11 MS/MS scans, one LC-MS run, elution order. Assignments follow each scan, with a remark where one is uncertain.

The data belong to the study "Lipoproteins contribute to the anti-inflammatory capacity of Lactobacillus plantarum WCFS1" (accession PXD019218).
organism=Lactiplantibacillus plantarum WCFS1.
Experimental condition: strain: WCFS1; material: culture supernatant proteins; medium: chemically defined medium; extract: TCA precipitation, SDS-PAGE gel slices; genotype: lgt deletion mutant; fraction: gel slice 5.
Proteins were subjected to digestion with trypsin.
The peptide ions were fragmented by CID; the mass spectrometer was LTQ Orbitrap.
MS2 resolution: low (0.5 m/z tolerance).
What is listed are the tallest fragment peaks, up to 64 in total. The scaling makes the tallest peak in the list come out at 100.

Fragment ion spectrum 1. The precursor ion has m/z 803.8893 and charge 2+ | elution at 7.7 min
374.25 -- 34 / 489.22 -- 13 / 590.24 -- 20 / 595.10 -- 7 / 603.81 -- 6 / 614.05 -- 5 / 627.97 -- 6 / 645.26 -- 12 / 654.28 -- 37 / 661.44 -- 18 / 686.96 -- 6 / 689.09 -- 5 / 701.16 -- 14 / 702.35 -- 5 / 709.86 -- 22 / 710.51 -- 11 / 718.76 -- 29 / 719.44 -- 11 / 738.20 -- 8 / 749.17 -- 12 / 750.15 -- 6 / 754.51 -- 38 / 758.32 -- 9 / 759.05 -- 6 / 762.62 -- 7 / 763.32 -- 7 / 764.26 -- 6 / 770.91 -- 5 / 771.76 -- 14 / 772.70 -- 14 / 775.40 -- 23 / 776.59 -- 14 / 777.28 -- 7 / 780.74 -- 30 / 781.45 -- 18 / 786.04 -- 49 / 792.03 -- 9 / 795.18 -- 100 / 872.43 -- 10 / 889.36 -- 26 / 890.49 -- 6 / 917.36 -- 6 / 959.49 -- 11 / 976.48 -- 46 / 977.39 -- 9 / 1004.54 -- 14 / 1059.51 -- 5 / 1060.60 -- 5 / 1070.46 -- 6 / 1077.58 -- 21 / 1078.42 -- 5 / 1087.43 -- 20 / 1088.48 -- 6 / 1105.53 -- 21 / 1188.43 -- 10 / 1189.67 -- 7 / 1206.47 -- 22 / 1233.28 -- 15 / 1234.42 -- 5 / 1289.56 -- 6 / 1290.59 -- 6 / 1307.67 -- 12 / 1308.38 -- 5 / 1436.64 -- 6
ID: VAETT(+27.99)TSNNATDAKR
Estimated probability: 45%
Runners-up: VAETTT(+27.99)SNNATDAKR (35%); VAETTTS(+27.99)NNATDAKR (10%)
From protein: Cystine ABC transporter, substrate binding protein (lp_3209, F9UTB5); Taxon: Lactiplantibacillus plantarum
Labelled peaks (first sequence):
795.18: precursor-H2O++
976.48: y9
754.51: y14++
654.28: y12++
374.25: y3
718.76: y13++
889.36: y8
775.40: y7
1206.47: y11
709.86: y13-H2O++
1077.58: y10
590.24: y5
661.44: y6
1233.28: b12
776.59: y7 13C
489.22: y4
1307.67: y12
959.49: y9-NH3
872.43: y8-NH3
977.39: y9 13C
758.32: y7-NH3
603.81: y11++
890.49: y8 13C
1290.59: y12-NH3
1289.56: y12-H2O
1436.64: y13
1234.42: b12 13C
1060.60: y10-NH3
1078.42: y10 13C
1059.51: y10-H2O

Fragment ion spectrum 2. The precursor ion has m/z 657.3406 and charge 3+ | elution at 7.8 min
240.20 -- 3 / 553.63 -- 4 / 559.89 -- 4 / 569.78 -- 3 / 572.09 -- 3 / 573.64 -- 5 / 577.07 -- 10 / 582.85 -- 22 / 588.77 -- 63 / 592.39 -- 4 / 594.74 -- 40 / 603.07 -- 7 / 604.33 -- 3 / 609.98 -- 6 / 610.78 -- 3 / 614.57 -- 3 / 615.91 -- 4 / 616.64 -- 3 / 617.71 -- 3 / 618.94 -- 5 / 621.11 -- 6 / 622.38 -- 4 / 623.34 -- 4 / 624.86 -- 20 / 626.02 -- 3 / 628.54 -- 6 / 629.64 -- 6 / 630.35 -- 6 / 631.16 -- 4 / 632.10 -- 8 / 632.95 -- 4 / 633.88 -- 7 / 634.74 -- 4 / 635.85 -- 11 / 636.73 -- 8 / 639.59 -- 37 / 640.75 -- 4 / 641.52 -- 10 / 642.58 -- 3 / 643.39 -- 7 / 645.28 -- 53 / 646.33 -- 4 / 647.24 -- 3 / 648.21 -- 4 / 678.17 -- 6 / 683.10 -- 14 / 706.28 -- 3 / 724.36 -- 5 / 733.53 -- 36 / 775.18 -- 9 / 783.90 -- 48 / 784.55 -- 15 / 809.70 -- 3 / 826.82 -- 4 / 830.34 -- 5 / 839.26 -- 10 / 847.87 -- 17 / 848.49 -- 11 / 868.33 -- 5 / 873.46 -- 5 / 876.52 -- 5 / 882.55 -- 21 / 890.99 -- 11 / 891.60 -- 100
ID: STSQTTTSAKATVSS(+27.99)TQKK
Estimated probability: 40%
Runners-up: STSQTTTSAKATVS(+27.99)STQKK (25%); STSQTTTSAKATVSST(+27.99)QKK (10%)
Labelled peaks (first sequence):
891.60: y17++
588.77: y11++
783.90: y15++
594.74: y17+++
733.53: y14++
882.55: y17-H2O++
847.87: y16++
784.55: b16++
683.10: y13++
775.18: y15-H2O++ or b16-H2O++
706.28: y6

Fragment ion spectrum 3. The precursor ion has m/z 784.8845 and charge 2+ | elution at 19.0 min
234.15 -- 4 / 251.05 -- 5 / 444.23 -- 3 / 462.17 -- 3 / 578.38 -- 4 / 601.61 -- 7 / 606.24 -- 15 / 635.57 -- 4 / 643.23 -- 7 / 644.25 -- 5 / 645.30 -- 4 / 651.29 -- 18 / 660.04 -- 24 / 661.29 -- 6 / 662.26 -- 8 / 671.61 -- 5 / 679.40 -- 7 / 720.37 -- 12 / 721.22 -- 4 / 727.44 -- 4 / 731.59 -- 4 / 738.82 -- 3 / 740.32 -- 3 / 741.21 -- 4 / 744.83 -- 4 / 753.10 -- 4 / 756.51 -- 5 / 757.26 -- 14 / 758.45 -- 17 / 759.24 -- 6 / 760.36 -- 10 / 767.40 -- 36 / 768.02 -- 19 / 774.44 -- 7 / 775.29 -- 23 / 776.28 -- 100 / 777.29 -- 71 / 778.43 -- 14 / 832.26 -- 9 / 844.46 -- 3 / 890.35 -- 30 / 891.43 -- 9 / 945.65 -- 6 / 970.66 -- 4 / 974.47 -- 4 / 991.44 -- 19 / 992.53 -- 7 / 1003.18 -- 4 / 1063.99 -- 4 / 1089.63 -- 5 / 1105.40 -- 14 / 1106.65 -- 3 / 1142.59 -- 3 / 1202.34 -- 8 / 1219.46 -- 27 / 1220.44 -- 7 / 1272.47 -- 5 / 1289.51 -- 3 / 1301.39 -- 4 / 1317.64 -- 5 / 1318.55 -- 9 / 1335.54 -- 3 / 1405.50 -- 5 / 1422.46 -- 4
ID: SYVNNTLGNGST(+27.99)VSK
Estimated probability: 65%
Runners-up: SYVNNTLGNGS(+27.99)TVSK (10%); SYVNNTLGNGSTVS(+27.99)K (10%)
From protein: Oligopeptide ABC transporter, substrate binding protein (oppA, F9UN51); Taxon: Lactiplantibacillus plantarum
Labelled peaks (first sequence):
776.28: precursor-H2O++
777.29: y8
890.35: y9
1219.46: y12 or b12-NH3
660.04: y13++
775.29: b7-NH3
991.44: y10
606.24: y6
1105.40: y11
778.43: y8 13C
720.37: y7
760.36: y8-NH3
832.26: b8-NH3
891.43: y9 13C
1318.55: y13
662.26: b6-NH3
774.44: b7-H2O
992.53: y10 13C
251.05: b2
1405.50: b14-NH3
1317.64: b13-H2O
974.47: y10-NH3
1422.46: b14
234.15: y2
721.22: y7 13C
462.17: y4
444.23: y4-H2O
1335.54: b13

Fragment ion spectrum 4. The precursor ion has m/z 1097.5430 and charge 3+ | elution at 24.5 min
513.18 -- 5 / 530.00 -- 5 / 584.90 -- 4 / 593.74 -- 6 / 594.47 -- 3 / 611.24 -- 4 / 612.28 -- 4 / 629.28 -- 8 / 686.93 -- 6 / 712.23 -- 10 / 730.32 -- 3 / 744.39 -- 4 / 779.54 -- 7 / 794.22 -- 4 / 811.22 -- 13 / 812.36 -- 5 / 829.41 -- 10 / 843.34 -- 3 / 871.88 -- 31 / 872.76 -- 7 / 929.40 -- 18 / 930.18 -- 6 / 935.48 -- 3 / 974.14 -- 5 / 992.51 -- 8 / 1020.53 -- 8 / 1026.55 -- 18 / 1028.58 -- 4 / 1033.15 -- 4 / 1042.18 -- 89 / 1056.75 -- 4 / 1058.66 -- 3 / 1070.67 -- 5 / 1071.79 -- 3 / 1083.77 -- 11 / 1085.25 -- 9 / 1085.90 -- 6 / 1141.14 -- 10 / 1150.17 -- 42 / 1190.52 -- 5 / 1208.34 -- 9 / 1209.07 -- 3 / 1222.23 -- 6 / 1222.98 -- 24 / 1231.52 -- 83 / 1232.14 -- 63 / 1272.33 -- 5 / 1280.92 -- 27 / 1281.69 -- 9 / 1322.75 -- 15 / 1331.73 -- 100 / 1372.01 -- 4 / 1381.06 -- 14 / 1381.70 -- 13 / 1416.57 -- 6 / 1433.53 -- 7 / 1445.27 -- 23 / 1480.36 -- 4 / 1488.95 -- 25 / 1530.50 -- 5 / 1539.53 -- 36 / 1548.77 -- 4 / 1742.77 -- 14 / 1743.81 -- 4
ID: NVTSGAVTVYDTPQN(+0.98)GQANSVQWQNGKQVAK
Estimated probability: 95%
Molecular formula: C140H220N42O50; Precursor mass error: +3.3 ppm; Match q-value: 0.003; From protein: Extracellular protein (lp_2809, F9URS2); Taxon: Lactiplantibacillus plantarum
Labelled peaks:
1331.73: y24++
1042.18: y19++
1231.52: y22++
1150.17: y21++
1539.53: y29++
871.88: y16++
1280.92: y23++
1488.95: y28++
1222.98: y22-NH3++ or y22-H2O++
1445.27: y27++
1026.55: y29+++
929.40: y17++
1742.77: y16
1381.06: y25++
811.22: b9-H2O
1083.77: y20-H2O++ or y20-NH3++
829.41: b9
712.23: b8-H2O
1141.14: y21-H2O++
1208.34: b12
629.28: b7
992.51: b10
779.54: y14++
1433.53: b14
593.74: y10++
686.93: y12++
1190.52: b12-H2O
513.18: b6-NH3
1548.77: b15
744.39: y7
1743.81: y16 13C
611.24: b7-H2O
1058.66: y9
730.32: b8
843.34: y15++

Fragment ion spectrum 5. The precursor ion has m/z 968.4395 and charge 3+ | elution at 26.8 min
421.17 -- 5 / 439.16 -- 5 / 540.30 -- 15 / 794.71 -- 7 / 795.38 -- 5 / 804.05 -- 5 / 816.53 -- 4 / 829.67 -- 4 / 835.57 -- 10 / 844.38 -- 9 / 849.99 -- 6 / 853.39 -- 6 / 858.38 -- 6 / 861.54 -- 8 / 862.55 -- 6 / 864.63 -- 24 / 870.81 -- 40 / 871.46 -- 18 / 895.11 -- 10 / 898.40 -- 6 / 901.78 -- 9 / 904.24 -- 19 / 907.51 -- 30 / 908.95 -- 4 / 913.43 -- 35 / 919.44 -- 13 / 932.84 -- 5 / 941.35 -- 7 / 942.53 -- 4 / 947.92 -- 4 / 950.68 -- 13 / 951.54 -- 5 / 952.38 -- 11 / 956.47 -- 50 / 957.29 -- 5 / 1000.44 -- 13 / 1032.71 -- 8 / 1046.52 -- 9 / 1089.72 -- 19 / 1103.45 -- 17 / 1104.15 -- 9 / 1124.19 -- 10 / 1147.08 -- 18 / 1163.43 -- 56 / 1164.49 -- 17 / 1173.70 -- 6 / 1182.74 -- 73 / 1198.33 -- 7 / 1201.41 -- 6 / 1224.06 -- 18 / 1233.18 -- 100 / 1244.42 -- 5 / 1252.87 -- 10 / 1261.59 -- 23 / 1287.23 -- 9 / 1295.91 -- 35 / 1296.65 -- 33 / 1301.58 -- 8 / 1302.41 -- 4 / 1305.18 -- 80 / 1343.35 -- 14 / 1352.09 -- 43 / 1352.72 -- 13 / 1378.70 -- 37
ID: TVTDTYRYYPDSGSVT(+27.99)KENSATGSFE
Estimated probability: 40%
Runners-up: TVTDTYRYYPDSGSVTKENS(+27.99)ATGSFE (15%); TVTDTYRYYPDSGS(+27.99)VTKENSATGSFE (15%); TVTDTYRYYPDS(+27.99)GSVTKENSATGSFE (15%)
From protein: Lipoprotein (lp_0473, F9UKV7); Taxon: Lactiplantibacillus plantarum
Labelled peaks (first sequence):
1233.18: b22++
1305.18: b24++
1182.74: b21++
1163.43: b9
1352.09: y24++
870.81: y17++
1378.70: b25++
1261.59: b23++
1147.08: b20++
1224.06: b22-H2O++
1164.49: b9 13C
540.30: y5
1000.44: b8
919.44: b25+++
952.38: y18++
901.78: y24+++
1046.52: b18++
844.38: b15-H2O++
1301.58: y23++
941.35: y9
1198.33: y11
1173.70: b21-H2O++
853.39: b15++
421.17: y4-H2O
439.16: y4
804.05: b14++
908.95: b16-H2O++
942.53: y9 13C

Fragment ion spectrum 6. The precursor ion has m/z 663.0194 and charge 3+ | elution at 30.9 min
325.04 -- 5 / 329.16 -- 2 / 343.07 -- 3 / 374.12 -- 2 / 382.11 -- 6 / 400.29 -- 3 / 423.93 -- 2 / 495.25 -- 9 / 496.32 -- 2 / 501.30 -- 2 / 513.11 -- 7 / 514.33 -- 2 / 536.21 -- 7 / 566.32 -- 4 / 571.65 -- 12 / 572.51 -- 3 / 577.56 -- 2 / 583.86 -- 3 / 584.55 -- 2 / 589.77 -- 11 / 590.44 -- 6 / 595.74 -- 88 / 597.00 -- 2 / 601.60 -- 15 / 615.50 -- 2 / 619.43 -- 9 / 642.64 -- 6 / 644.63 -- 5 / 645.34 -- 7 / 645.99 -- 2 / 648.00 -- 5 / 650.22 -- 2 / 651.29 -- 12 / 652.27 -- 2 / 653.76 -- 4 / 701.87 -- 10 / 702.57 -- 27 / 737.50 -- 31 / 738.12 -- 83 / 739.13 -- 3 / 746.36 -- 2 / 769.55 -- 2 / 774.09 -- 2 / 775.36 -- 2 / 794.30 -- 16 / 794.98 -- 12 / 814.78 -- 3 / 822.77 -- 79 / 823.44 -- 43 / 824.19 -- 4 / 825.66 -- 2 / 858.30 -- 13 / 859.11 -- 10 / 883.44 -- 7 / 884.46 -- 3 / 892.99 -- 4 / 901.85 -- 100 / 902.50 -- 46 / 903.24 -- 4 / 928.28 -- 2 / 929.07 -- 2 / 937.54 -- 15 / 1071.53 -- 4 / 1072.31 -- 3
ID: IASAGIANFAPLDEQN(+0.98)AKR
Estimated probability: 65%
Runners-up: IASAGIANFAPLDEQ(+0.98)NAKR (30%)
From protein: Adherence protein, chitin-binding domain (lp_1697, F9UP60); Taxon: Lactiplantibacillus plantarum
Labelled peaks (first sequence):
901.85: y17++
738.12: y13++
822.77: y15++
702.57: y12++
794.30: y14++
937.54: y18++
601.60: y17+++
858.30: y16++
571.65: y10++
619.43: y18-H2O+++
495.25: b6-H2O
645.34: y11++
536.21: y9++
1071.53: y9
566.32: b7-H2O
400.29: b5
343.07: b4
496.32: b6-H2O 13C

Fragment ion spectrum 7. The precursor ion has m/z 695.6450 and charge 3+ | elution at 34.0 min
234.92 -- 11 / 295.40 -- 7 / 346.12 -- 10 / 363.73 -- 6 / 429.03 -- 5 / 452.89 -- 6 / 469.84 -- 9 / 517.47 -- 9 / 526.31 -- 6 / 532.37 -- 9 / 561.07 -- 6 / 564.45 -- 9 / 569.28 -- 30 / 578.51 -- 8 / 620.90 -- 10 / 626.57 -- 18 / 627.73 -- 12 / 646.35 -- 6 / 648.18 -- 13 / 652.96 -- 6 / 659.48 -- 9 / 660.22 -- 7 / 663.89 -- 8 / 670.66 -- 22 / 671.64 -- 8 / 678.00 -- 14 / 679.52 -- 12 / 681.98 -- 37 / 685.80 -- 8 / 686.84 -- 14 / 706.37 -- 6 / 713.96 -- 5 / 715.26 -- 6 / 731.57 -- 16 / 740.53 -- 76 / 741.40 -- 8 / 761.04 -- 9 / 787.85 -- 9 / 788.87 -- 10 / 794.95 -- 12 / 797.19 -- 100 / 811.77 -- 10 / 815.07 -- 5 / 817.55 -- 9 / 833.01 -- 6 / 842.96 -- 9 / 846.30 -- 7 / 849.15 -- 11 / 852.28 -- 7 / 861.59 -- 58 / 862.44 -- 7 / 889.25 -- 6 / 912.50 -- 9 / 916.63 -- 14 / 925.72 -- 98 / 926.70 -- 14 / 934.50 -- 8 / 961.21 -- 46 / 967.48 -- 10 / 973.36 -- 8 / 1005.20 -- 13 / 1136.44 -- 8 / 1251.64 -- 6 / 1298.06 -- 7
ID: YAEELVEN(+0.98)YWNTHSNSK
Estimated probability: 45%
Runners-up: YAEELVENYWNTHSN(+0.98)SK (35%); YAEELVENYWN(+0.98)THSNSK (15%)
From protein: Prophage P1 protein 2, mitogenic factor, cell surface lipoprotein (lp_0625, F9UL89); Taxon: Lactiplantibacillus plantarum
Labelled peaks (first sequence):
797.19: y13++
925.72: y15++
740.53: y12++
861.59: y14++
961.21: y16++ or b16-H2O++
681.98: y11-H2O++
626.57: y10++
234.92: b2
346.12: b3-H2O
787.85: y13-H2O++
1136.44: y9
973.36: y8
1251.64: y10

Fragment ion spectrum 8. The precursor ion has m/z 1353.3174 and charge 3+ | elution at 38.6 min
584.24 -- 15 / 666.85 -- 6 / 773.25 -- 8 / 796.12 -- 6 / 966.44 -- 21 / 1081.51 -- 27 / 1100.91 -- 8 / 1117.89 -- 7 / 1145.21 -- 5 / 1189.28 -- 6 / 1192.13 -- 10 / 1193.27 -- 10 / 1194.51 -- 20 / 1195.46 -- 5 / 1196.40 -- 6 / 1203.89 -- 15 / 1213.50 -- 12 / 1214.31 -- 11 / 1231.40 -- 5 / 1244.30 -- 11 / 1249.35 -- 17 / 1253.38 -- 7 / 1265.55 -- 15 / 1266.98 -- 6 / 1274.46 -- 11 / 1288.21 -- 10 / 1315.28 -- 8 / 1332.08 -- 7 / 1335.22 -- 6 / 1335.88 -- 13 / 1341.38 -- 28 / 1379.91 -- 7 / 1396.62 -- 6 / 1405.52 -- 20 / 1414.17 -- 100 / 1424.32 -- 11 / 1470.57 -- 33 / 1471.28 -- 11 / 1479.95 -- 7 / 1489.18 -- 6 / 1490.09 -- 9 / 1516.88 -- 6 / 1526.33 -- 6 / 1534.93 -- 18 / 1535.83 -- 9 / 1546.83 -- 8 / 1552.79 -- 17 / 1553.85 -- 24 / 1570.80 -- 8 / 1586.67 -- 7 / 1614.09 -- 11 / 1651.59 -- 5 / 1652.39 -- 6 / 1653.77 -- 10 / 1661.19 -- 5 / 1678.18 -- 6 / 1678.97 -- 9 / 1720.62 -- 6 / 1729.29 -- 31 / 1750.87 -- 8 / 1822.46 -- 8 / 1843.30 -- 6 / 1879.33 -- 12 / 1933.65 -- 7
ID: QTANWTESAELPTMDISKSTDVVSSNALN(+0.98)NTNEGLYR
Estimated probability: 85%
Runners-up: QTANWTESAELPTMDISKSTDVVSSNALNNTN(+0.98)EGLYR (10%)
Molecular formula: C170H269N47O66S; Precursor mass error: +11.0 ppm; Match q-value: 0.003; From protein: Oligopeptide ABC transporter, substrate binding protein (oppA, F9UN51); Taxon: Lactiplantibacillus plantarum
Labelled peaks (first sequence):
1414.17: y26++
1470.57: y27++
1729.29: y32++
1081.51: y9
1553.85: y14
966.44: y8
1194.51: y10
584.24: b5-NH3
1203.89: b22++
1265.55: y11
1213.50: b11-H2O
1879.33: y34++
1214.31: b11-H2O 13C
1244.30: b23-H2O++
1614.09: y30++
1192.13: y22++
1678.97: y31++
1822.46: y33++
1546.83: b29++
1315.28: y24++
1570.80: y29++
1526.33: y28-H2O++
1489.18: b28++
1145.21: b21-H2O++
1231.40: b11
1195.46: y10 13C

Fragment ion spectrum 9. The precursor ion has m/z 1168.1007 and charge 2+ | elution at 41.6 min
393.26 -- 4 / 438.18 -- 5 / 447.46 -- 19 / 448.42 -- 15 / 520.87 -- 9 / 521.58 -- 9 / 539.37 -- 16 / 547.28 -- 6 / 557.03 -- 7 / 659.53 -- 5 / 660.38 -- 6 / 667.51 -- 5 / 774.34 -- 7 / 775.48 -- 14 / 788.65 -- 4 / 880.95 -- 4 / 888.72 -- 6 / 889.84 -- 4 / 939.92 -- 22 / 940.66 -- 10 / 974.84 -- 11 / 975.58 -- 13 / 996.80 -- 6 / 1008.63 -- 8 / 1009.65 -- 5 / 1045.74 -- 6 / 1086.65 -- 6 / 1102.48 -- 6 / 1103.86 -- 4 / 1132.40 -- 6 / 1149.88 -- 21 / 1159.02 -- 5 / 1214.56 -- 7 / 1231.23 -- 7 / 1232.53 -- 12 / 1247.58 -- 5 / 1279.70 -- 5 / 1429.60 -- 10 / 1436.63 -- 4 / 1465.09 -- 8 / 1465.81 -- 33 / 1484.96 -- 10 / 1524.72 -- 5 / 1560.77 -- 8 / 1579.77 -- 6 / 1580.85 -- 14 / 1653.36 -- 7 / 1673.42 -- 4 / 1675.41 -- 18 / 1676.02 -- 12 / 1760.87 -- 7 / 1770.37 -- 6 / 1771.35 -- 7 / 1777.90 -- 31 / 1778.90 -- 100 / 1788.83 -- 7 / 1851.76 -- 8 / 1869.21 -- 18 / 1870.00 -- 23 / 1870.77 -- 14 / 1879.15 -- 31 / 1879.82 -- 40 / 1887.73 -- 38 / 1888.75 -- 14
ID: LGATITPTDSFQQSIDLVSQ(+0.98)GR
Estimated probability: 90%
Molecular formula: C100H163N27O37; Precursor mass error: +7.1 ppm; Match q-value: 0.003; From protein: Cystine ABC transporter, substrate binding protein (lp_3209, F9UTB5); Taxon: Lactiplantibacillus plantarum
Labelled peaks:
1778.90: y16
1879.82: y17
1887.73: b18
1465.81: y13
1870.00: b18-H2O
539.37: b6-H2O
1888.75: b18 13C
775.48: y7
1580.85: y14
975.58: y9
1676.02: b16
1232.53: b12
1429.60: b14-H2O
940.66: y17++
1560.77: b15
1788.83: b17
547.28: y5
888.72: y8
660.38: y6
438.18: b5-H2O
1103.86: y10
889.84: y8 13C

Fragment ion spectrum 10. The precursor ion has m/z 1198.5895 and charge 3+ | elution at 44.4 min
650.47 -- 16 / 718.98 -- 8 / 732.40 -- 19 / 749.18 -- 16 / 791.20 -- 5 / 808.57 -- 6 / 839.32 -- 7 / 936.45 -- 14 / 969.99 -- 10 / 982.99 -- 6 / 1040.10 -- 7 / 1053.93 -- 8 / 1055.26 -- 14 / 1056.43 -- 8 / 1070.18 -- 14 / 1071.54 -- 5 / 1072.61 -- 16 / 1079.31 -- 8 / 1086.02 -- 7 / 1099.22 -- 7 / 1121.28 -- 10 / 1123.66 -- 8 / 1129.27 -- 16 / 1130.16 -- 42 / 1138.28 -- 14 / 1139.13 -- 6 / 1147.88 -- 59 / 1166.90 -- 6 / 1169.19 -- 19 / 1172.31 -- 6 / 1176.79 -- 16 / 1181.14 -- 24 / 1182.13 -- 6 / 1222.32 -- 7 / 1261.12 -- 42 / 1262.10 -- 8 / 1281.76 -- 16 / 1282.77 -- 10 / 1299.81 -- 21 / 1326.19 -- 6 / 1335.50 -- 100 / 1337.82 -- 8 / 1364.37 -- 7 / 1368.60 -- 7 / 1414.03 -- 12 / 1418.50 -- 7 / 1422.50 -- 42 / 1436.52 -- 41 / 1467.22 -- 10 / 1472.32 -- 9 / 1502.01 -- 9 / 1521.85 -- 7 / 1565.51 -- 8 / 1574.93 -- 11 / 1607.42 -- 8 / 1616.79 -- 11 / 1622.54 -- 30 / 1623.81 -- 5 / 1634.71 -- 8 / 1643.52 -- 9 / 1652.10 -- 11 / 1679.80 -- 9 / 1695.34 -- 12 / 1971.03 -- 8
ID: QYDKDVPLINLPQMSEVWTPAQTM(+15.99)VTNDASGK isolated at M+1
Estimated probability: 90%
Molecular formula: C156H246N40O53S2; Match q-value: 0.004; From protein: Maltodextrin-binding protein (mdxE, F9USY7); Taxon: Lactiplantibacillus plantarum
Labelled peaks:
1335.50: y13
1147.88: y21++
1422.50: y26++
1261.12: y23++
1436.52: y14
1622.54: y15
1299.81: b11
1169.19: b20-H2O++
650.47: b11++
1129.27: b19++
1072.61: b9
749.18: b6
1070.18: b18-H2O++
936.45: b16++
1414.03: y26-NH3++ or y26-H2O++
1695.34: b30++
1652.10: b29++
1472.32: y27++
1502.01: b26++
1971.03: b17
1079.31: b18++
718.98: y14++
1099.22: y20++
1418.50: y14-H2O
1368.60: a12
791.20: y8

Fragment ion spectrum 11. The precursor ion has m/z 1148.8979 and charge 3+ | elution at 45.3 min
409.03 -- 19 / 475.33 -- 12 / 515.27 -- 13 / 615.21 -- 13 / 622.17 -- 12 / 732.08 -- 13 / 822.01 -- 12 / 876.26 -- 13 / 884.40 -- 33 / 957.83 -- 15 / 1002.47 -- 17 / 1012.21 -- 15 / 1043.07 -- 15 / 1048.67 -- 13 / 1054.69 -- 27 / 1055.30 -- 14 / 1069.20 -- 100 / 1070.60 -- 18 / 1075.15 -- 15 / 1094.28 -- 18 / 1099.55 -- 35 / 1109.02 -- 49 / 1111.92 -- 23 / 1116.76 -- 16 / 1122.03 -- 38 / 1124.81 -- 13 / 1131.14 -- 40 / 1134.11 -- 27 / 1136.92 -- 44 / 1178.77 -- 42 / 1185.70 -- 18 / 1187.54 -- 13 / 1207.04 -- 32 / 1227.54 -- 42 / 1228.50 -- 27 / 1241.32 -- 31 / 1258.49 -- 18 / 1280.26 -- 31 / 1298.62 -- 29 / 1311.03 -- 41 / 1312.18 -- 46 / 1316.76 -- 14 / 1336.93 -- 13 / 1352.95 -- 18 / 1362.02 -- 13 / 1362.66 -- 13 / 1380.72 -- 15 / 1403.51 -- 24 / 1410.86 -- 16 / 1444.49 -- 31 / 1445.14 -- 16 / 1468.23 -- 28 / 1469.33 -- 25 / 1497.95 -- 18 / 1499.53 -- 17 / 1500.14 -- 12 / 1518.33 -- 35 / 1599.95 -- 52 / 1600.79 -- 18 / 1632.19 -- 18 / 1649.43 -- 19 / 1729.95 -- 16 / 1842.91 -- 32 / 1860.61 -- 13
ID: MNDWKDATLTEGYN(+0.98)GYTALASAGQYVNVYVK isolated at M+1
Estimated probability: 70%
Runners-up: MN(+0.98)DWKDATLTEGYNGYTALASAGQYVNVYVK isolated at M+1 (10%); MNDWKDATLTEGYNGYTALASAGQYVNVYVK isolated at M+2 (10%)
From protein: Extracellular protein, cell-wall anchored (lp_2145, F9UQ85); Taxon: Lactiplantibacillus plantarum
Labelled peaks (first sequence):
1599.95: y29++ or b29++
1109.02: b20++
1227.54: y11
1518.33: b28++
884.40: y7
1241.32: y23++
1280.26: b24++
1298.62: y12
1228.50: y11 13C
409.03: y3
1649.43: b30++
1352.95: b25-H2O++
1362.02: b25++
1860.61: b16
622.17: y5